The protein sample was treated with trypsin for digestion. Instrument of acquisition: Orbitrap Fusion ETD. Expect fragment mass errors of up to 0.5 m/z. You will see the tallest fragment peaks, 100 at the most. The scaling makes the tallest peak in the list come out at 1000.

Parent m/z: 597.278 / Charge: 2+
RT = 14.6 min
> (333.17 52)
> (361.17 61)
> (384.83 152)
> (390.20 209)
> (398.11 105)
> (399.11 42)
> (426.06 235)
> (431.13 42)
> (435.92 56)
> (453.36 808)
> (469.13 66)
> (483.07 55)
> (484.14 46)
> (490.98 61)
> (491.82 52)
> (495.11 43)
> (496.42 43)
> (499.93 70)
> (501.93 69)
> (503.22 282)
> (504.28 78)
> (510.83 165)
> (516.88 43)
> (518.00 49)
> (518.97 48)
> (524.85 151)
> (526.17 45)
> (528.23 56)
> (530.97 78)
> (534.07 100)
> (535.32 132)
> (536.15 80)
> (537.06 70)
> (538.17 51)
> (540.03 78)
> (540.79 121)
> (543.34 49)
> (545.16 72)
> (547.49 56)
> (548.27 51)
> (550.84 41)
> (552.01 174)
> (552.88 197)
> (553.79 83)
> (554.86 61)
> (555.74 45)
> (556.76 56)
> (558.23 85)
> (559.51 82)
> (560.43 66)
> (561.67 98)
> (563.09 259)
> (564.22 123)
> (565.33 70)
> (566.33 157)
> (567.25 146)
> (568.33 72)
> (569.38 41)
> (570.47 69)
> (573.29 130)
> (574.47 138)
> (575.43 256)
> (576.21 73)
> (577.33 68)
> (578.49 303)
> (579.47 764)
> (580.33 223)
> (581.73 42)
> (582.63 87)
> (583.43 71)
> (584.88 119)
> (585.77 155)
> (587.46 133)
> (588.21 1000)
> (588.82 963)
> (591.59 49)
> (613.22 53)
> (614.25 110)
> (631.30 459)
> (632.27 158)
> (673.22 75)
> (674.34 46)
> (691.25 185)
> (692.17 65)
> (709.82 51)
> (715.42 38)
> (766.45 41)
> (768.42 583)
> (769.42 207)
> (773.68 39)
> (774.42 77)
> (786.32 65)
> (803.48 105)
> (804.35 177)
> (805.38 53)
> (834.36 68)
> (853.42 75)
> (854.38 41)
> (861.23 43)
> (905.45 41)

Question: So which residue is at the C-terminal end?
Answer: R (arginine).

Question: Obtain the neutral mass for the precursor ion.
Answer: 1192.541 Da, found by subtracting 1.00728 from the m/z and multiplying the difference by 2.

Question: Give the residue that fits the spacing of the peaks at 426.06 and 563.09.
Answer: Taking the difference yields 137.03, in agreement with histidine (H), residue mass 137.06.

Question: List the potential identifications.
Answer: [Acetyl]-MDHHQLGTGR (prob. 0.99)

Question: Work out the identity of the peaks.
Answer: prec-H2O++ 588.21; y8++ 453.36; y7 768.42; y6 631.30; y5 503.22; b4 563.09; b3 426.06; y4 390.20; y7 13C 769.42; b5 691.25; b6 804.35; y9++ 510.83; y6 13C 632.27; y7++ 384.83; b4 13C 564.22; a3 398.11; y5 13C 504.28; b5-H2O 673.22; b4-H2O 545.16; b5 13C 692.17; b6-H2O 786.32; b6 13C 805.38; y3 333.17; y8 905.45

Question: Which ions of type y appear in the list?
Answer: y3, y4, y5, y6, y7, y8 and y9.

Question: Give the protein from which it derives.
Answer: NEDD4 family-interacting protein 2 (Ndfip2, Q91ZP6), residues 71 to 80.

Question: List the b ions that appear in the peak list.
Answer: b3, b4, b5 and b6.

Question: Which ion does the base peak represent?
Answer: That's prec-H2O++ at m/z 588.21, in other words the whole peptide after loss of water.